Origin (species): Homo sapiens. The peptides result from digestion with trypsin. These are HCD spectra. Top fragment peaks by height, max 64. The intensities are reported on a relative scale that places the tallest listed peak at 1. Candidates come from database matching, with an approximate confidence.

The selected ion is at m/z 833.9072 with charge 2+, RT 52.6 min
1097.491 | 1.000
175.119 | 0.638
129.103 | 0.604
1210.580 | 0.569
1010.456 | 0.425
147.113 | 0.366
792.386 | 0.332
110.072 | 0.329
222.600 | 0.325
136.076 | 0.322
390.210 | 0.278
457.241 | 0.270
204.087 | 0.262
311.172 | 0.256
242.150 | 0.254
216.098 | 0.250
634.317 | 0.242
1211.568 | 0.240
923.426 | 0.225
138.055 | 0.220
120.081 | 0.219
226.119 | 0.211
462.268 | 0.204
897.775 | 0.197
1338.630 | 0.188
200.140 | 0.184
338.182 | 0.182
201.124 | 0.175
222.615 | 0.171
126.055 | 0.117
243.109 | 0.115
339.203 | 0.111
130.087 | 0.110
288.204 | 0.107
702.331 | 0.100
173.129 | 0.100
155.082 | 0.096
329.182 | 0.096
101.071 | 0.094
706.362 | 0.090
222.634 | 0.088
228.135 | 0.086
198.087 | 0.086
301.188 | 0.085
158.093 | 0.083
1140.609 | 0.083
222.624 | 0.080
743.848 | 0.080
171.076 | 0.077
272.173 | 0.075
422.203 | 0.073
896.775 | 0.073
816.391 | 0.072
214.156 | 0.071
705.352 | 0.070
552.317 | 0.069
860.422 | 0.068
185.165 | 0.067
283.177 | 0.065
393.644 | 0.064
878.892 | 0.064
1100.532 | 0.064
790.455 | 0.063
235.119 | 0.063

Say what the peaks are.
101.071 is a_2; 158.093 is y_1-NH3; 173.129 is internal SL-CO; 175.119 is y_1; 198.087 is b_3-H2O; 201.124 is internal SL; 214.156 is internal LQ-CO; 216.098 is b_3; 242.150 is internal LQ; 288.204 is y_2; 301.188 is a_4; 311.172 is b_4-H2O; 329.182 is b_4; 457.241 is b_5; 462.268 is y_4; 552.317 is b_6-H2O; 634.317 is y_6; 705.352 is y_7; 792.386 is y_8; 923.426 is y_9; 1010.456 is y_10; 1097.491 is y_11; 1210.580 is y_12; 1338.630 is y_13

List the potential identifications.
AGSLQLSSMSAGN[Deamidated]SSLR
Match probability: 99%

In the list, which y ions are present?
y1, y2, y4, y6, y7, y8, y9, y10, y11, y12 and y13.

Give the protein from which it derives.
Cordon-bleu protein-like 1 (COBLL1, Q53SF7), residues 342 to 358.

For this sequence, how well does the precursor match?
The calculated value is m/z 833.9069, and the resulting error is +0.4 ppm.